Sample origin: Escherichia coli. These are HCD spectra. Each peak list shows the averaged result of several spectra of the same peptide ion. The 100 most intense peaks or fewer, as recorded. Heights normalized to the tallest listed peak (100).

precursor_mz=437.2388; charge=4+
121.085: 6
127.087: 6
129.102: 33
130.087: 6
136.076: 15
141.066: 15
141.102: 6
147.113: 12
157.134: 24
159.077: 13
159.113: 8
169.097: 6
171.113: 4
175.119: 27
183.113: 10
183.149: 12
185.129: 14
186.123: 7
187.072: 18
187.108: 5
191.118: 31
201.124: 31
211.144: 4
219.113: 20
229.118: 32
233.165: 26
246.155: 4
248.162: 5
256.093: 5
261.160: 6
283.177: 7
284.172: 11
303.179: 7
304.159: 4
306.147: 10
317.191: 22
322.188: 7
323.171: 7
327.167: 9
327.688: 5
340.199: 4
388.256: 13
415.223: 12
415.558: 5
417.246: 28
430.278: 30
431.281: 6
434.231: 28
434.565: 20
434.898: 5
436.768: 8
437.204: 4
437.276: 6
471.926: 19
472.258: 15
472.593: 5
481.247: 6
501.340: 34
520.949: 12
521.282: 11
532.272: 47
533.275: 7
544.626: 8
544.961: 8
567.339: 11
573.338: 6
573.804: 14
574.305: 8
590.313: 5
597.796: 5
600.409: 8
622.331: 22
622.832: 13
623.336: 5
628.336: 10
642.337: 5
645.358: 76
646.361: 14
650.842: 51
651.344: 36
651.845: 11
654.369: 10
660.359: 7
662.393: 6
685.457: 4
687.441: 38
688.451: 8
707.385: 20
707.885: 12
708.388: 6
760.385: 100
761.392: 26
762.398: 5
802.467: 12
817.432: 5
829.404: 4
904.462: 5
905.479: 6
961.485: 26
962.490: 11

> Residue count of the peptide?
It contains 16 residues.

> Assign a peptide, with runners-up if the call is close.
#1 IAFLGPK(+58.01)GSYSHLAAR | 0.99

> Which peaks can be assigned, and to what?
y4 = 430.278; y1 = 175.119; y9 = 961.485; a2 = 157.134; y3 = 317.191; immonium Y = 136.076; b2 = 185.129; y5 = 567.339; y9 isotope = 962.490; y5++ = 284.172; y6 = 654.369; y4 isotope = 431.281; y9++ = 481.247; y8 isotope = 905.479; y6++ = 327.688; y8 = 904.462; y7 = 817.432; y2 = 246.155

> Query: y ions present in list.
y1, y2, y3, y4, y5, y6, y7, y8 and y9.

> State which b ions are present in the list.
b2.

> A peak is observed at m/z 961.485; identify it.
You are looking at y9 at m/z 961.485, which corresponds to the last 9 residues (GSYSHLAAR), charge 1+.